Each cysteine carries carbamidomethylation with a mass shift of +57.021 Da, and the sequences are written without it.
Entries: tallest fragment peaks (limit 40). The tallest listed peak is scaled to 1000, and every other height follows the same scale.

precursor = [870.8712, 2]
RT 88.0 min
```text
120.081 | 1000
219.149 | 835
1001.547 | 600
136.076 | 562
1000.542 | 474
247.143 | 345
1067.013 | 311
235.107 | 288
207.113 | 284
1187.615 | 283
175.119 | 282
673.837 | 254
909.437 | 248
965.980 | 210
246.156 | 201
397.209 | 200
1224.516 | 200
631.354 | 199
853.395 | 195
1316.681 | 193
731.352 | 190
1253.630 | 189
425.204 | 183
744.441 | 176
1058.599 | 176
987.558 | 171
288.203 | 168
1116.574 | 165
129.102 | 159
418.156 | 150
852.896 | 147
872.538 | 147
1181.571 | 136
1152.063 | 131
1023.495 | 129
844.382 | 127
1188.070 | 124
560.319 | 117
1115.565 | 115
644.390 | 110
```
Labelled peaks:
175.119  y1
288.203  y2
1224.516  y11
418.156  b3
136.076  Y immonium
Call: (carb)-WMGVGYAANDDDDIR
Confidence: uncertain
Observed mass: 1739.728 Da

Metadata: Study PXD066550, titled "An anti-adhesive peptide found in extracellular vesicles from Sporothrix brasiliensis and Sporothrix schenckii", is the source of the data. The sample originates from Sporothrix sp. Cleavage enzyme: trypsin. Acquisition: HCD on Orbitrap Exploris 480.